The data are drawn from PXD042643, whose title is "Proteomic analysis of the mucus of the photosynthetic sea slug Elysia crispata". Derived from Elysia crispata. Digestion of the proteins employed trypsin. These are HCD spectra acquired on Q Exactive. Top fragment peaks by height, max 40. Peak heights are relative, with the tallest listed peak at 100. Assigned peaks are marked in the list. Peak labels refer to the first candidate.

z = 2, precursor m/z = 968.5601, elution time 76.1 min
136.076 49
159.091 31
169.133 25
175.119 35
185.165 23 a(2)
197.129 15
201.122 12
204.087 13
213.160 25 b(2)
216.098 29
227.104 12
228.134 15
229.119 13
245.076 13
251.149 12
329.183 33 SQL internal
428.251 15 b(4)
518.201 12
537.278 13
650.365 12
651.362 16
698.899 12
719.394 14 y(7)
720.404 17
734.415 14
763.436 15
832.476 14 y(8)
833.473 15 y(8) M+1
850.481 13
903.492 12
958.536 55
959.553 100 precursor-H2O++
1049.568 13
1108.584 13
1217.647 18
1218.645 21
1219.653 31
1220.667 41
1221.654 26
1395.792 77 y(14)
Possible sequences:
1) LVSQLPPAVQALTGVDLSK (90%)
PTMs: none | Molecular formula: C87H150N22O27 | Mass error: +0.8 ppm | Bond coverage: 5 of 18 | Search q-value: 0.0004 | Protein match: Band 7 domain-containing protein (RRG08_007724, A0AAE0YJH9) | Protein positions: 396-414 | Precursor neutral mass: 1935.106 Da | Stretches of unproven order: L1-V2, S3-Q4, P6-A11, T13-K19